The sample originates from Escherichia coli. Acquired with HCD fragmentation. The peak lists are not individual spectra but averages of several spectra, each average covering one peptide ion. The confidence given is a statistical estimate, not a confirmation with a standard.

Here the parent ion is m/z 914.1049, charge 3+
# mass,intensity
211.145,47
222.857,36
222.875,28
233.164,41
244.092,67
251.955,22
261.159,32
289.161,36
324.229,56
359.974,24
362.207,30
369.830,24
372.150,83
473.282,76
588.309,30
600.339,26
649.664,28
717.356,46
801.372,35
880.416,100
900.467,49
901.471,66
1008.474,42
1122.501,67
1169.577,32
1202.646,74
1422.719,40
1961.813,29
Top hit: FITPDNVQN(+0.98)GVVFWNQYEDALNR
Match confidence: 75%
Also possible: FITPDN(+0.98)VQNGVVFWNQYEDALNR 10%
From protein: Membrane-bound lytic murein transglycosylase B (mltB, P41052); Location: 121-143
Identified fragments for the first candidate:
| m/z | ion |
|---|---|
| 233.164 | a2 |
| 244.092 | internal-QN(+0.98) |
| 261.159 | b2 |
| 289.161 | y2 |
| 362.207 | b3 |
| 473.282 | y4 |
| 588.309 | y5 |
| 717.356 | y6 |
| 880.416 | y7 |
| 1008.474 | y8 |